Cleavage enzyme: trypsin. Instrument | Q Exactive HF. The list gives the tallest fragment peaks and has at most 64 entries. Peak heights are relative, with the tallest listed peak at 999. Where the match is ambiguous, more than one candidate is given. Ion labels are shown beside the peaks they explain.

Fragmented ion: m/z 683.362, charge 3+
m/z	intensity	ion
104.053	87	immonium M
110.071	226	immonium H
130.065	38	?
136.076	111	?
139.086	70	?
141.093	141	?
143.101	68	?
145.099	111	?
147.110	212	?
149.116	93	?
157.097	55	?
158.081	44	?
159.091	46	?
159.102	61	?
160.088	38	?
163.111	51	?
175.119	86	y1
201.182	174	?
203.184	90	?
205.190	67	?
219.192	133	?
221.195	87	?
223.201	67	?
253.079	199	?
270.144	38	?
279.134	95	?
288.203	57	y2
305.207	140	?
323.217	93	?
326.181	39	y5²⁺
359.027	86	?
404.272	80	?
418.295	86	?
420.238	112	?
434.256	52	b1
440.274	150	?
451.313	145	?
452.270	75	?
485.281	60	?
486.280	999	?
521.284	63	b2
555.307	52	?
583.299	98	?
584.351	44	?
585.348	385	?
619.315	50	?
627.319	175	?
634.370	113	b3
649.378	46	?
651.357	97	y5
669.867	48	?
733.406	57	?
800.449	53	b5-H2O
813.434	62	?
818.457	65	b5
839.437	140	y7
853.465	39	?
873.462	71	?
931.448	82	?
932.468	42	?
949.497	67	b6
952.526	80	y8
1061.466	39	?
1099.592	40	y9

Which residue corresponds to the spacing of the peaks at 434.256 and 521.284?
The difference is 87.028, which corresponds to serine (S), residue mass 87.032.

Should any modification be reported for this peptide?
Yes, this peptide has an iTRAQ 8-plex tag on the N-terminus.

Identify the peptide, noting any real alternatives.
(itraq8)-ESLPSMFISTPHELR (prob. 0.99)